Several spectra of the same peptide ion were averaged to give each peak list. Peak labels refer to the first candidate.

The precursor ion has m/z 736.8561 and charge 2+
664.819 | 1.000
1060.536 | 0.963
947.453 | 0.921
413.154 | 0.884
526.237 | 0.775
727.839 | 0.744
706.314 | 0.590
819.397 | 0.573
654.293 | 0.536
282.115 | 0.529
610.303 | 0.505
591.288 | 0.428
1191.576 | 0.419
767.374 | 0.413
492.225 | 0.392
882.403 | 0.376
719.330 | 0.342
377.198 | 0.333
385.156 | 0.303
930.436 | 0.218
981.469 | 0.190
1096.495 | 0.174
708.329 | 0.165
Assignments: {"282.115": "b3", "377.198": "y3", "385.156": "a4", "413.154": "b4", "492.225": "y4", "526.237": "b5", "591.288": "y5", "654.293": "b6", "664.819": "y11++", "706.314": "y6", "708.329": "y12++", "727.839": "precursor-H2O++", "767.374": "b7", "819.397": "y7", "882.403": "b8", "930.436": "y8-NH3", "947.453": "y8", "981.469": "b9", "1060.536": "y9", "1096.495": "b10", "1191.576": "y10"}
Potential peptides:
- GSHMLQIDVDTEK	99%
Mods: none | Theoretical neutral mass: 1471.6977 Da | Matched intensity: 93% | Order taken from the database: T11-K13

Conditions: The sample originates from Zea mays. Which fragmentation method? CID.